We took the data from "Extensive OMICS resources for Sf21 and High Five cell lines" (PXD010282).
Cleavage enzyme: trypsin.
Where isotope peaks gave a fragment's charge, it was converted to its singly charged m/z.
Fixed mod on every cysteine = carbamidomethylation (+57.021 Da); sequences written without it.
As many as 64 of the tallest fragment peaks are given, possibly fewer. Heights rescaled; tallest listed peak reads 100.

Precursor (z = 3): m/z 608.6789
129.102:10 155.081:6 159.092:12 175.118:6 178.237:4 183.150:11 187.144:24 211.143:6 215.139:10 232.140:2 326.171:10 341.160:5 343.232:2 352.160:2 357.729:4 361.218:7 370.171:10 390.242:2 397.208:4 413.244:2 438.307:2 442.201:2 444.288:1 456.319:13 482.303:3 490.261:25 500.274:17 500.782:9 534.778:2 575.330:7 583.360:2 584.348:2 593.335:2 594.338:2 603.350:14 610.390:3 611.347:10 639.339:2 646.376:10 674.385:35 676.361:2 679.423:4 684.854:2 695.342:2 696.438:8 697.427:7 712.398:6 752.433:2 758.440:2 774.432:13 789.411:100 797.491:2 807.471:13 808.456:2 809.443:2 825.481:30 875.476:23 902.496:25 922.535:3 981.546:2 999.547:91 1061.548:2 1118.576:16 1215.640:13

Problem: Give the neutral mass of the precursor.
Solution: 1823.015 Da = 3 × (m/z − 1.00728).

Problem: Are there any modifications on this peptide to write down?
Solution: No, there is none to report.

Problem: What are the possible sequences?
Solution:
  TLKLPGSQPLDAIESVR (99%)

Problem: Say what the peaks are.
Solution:
- 175.118: y1
- 361.218: y3
- 490.261: y4
- 603.350: y5
- 674.385: y6
- 789.411: y7
- 902.496: y8
- 999.547: y9
- 500.274: y9++
- 684.854: y13++
- 215.139: b2
- 343.232: b3
- 456.319: b4
- 610.390: b6
- 697.427: b7
- 825.481: b8
- 413.244: b8++
- 922.535: b9
- 611.347: b12++
- 981.546: y9-H2O
- 438.307: b4-H2O
- 679.423: b7-H2O
- 807.471: b8-H2O
- 808.456: b8-NH3
- 187.144: a2
- 797.491: a8
- 155.081: int PG
- 183.150: int LP-CO
- 211.143: int LP
- 326.171: int PLD
- 370.171: int PGSQ
- 397.208: int PLDA
- 639.339: int PLDAIE